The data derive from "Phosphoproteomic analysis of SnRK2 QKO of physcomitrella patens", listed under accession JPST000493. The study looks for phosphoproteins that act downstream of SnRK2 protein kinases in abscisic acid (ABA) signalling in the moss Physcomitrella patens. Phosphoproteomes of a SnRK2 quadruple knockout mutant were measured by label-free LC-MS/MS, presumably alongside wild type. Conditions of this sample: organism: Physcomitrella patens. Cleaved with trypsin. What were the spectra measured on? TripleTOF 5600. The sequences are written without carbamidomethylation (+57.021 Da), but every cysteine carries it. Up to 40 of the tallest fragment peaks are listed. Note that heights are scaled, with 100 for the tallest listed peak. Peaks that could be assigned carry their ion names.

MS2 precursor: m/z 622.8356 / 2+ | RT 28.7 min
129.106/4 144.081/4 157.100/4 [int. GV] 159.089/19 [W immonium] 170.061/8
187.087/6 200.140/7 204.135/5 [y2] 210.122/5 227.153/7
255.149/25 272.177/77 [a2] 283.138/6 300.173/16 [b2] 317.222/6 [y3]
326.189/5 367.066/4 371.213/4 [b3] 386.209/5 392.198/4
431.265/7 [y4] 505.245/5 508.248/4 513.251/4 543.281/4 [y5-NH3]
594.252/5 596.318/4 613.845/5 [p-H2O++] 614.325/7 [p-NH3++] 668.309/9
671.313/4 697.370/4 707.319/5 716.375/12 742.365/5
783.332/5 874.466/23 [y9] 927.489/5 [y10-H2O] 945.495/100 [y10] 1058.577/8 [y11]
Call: WIAGTGVENIGK
How sure: confident
Modifications: none
Precursor error: +0.5 ppm
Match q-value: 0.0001
Measured neutral mass: 1243.657 Da
Order not fixed by the main ion series: G4-E8, G11-K12